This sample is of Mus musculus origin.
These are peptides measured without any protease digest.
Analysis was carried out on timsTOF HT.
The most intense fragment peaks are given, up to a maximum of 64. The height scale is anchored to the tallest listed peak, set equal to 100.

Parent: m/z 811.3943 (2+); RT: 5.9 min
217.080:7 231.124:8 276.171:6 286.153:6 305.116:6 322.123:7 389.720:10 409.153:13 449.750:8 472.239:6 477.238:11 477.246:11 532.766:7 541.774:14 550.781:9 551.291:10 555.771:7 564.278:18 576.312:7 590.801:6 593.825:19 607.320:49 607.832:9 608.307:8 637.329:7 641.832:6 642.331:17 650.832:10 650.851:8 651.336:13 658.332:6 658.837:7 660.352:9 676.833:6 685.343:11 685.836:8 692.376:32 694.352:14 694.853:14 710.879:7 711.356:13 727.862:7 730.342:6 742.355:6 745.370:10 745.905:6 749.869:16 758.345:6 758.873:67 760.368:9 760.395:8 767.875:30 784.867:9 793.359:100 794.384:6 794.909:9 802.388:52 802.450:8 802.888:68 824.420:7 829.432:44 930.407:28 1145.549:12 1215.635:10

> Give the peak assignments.
y2-H2O 217.08
internal-FK 276.17
y3 322.12
y4 409.15
internal-PSSIS 472.24
b4 477.25
b10-H2O(2+) 541.77
b10(2+) 550.78
b5 564.28
b11(2+) 607.32
y12(2+) 637.33
b12-H2O(2+) 641.83
b12-NH3(2+) 642.33
b12(2+) 650.83
b12(2+) isotope 651.34
b13-H2O(2+) 685.34
b13-NH3(2+) 685.84
b6 692.38
b13(2+) 694.35
b13(2+) isotope 694.85
b14-H2O(2+) 749.87
b14(2+) 758.87
y14(2+) 767.88
y8 793.36
precursor-H2O(2+) 802.39
precursor-NH3(2+) 802.89
b7 829.43
y9 930.41
y11 1145.55

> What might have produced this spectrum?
{"SNFKSKHPSSISSES": 0.99}

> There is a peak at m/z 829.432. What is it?
m/z: 829.432 | Ion: b7 | Description: the first 7 residues (SNFKSKH), charge 1+